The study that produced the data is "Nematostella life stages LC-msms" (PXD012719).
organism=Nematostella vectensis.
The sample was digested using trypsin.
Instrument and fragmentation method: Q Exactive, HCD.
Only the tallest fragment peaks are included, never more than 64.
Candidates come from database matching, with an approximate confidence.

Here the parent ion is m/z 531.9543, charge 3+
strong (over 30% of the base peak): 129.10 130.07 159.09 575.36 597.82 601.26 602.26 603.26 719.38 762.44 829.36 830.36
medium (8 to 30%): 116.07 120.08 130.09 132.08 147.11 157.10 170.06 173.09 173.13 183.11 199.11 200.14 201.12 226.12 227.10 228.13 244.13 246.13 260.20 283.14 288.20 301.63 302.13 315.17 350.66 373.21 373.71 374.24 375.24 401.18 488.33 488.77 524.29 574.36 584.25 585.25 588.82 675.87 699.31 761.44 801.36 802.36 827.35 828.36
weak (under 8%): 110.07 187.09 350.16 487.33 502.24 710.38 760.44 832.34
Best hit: (carb)-LSGVFAPRPSTGPHK - 35% or anything else - 65%
Precursor neutral mass: 1592.841 Da
Explained peaks:
129.10: a1
719.38: y14²⁺
597.82: y11²⁺
147.11: y1
120.08: Imm-F
157.10: b1
675.87: y13²⁺
130.09: y1-NH3
488.77: y9²⁺
524.29: y10²⁺
283.14: b3-H2O
588.82: y11-H2O²⁺
226.12: b2-H2O
244.13: b2
710.38: y14-H2O²⁺
110.07: Imm-H